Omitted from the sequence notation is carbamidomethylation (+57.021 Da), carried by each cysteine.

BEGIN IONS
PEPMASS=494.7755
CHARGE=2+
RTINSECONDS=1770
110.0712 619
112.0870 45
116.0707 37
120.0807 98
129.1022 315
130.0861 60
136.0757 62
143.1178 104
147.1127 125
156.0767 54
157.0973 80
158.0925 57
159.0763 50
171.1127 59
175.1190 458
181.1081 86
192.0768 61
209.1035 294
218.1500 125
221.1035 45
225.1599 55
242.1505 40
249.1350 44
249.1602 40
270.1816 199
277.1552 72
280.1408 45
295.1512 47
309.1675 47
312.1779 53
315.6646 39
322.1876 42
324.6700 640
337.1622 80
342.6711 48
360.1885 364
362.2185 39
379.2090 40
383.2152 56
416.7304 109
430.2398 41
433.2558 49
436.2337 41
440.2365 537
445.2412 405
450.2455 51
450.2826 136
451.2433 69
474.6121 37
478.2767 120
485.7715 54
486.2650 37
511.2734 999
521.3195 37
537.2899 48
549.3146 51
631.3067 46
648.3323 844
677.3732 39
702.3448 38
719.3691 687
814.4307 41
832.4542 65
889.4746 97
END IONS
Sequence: VGIAHAGAHR
P(correct): 99%
Modified residues: none
Formula: C42H69N17O11
Calculated monoisotopic mass: 987.5362 Da
Matched intensity: 85%
Bond coverage: 9 of 9
Observed mass: 987.536 Da
Order not fixed by the main ion series: none
Peak identities: 175.1190 y1, 312.1779 y2, 383.2152 y3, 440.2365 y4, 511.2734 y5, 648.3323 y6, 324.6700 y6++, 719.3691 y7, 360.1885 y7++, 832.4542 y8, 416.7304 y8++, 889.4746 y9, 445.2412 y9++, 157.0973 b2, 270.1816 b3, 478.2767 b5, 549.3146 b6, 677.3732 b8, 814.4307 b9, 158.0925 y1-NH3, 295.1512 y2-NH3, 631.3067 y6-NH3, 702.3448 y7-NH3, 129.1022 a2, 450.2826 a5, 521.3195 a6, 485.7715 parent-H2O++, 486.2650 parent-NH3++, 143.1178 internal GI-CO, 171.1127 internal GI, 181.1081 internal AH-CO, 209.1035 internal AH, 242.1505 internal GIA, 280.1408 internal AHA, 322.1876 internal IAH, 337.1622 internal AHAG, 379.2090 internal GIAH, 110.0712 imm(H), 112.0870 imm(R-NH3)

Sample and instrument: Protein cleavage by trypsin. The instrument in this experiment was Orbitrap Exploris 480; ions were fragmented by HCD.